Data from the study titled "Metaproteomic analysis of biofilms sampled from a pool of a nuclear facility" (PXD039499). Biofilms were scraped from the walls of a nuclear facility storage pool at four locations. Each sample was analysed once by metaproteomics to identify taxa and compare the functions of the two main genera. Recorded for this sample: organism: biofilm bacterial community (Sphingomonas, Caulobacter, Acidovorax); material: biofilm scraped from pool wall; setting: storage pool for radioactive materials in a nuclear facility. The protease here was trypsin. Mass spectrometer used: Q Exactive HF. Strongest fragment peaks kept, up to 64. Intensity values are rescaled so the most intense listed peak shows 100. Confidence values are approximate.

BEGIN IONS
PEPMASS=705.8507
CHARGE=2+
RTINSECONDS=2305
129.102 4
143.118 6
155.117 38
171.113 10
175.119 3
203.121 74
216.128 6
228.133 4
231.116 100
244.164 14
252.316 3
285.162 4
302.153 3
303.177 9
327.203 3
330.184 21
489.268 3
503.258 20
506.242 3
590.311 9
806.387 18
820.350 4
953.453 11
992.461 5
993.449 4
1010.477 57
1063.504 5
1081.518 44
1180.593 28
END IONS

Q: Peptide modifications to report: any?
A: No reportable modification.

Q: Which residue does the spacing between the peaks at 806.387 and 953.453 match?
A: The residue mass of phenylalanine (F) is 147.068, which matches the gap of 147.066.

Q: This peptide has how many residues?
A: It has 14 residues.

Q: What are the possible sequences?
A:
  VMVAGFTDTSGTPK (99%)

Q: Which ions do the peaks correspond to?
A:
* 244.164 = y2 +PK
* 489.268 = y5 +SGT
* 590.311 = y6 +T
* 806.387 = y8 +TD
* 953.453 = y9 +F
* 1010.477 = y10 +G
* 1081.518 = y11 +A
* 1180.593 = y12 +V
* 231.116 = b2 +VM
* 330.184 = b3 +V
* 129.102 = y1-H2O
* 327.203 = y3-H2O
* 992.461 = y10-H2O
* 993.449 = y10-NH3
* 1063.504 = y11-H2O
* 203.121 = a2
* 143.118 = internal-VA-CO
* 171.113 = internal-VA
* 228.133 = internal-VAG
* 302.153 = internal-MVA

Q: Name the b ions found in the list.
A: b2 and b3.

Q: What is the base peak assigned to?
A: The peak at m/z 231.116 belongs to b2, i.e. the first 2 residues (VM), charge 1+.

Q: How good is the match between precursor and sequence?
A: Theoretical m/z = 705.8503, thus error = +0.6 ppm.

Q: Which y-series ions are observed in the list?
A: y2, y5, y6, y8, y9, y10, y11 and y12.